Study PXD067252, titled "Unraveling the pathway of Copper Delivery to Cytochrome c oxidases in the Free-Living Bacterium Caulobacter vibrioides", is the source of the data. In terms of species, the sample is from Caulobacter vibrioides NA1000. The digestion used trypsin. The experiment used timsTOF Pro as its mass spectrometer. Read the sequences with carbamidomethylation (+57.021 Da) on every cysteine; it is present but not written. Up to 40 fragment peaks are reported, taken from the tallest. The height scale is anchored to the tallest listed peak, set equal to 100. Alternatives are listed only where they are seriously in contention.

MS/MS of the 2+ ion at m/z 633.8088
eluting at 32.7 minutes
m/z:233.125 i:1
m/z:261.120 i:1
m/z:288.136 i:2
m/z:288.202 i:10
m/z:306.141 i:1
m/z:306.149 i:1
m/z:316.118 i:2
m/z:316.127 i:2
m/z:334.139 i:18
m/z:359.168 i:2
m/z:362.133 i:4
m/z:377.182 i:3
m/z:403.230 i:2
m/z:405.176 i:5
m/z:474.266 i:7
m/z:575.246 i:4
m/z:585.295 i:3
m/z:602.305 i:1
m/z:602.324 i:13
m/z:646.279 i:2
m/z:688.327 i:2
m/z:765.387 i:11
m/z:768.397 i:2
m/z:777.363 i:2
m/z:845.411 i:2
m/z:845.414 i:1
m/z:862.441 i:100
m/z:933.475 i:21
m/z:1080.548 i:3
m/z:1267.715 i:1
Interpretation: ADFAPYQADLR (99%)
Chemical formula: C57H83N15O18 | Calculated mass: 1265.6041 Da | Intensity explained: 89% | Cleavages seen: 8 of 10 | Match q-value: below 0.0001 | From protein: Lon endopeptidase-related protein (CCNA_00108, A0A0H3C586) | Residues: 121-131 | Measured neutral mass: 1265.603 Da
Marked peaks: 288.202 (y2), 306.141 (a3), 316.127 (b3-H2O), 334.139 (b3), 377.182 (a4), 403.230 (y3), 405.176 (b4), 474.266 (y4), 575.246 (int. PYQAD), 585.295 (y5-NH3), 602.324 (y5), 688.327 (int. PYQADL), 765.387 (y6), 845.414 (y7-NH3), 862.441 (y7), 933.475 (y8), 1080.548 (y9)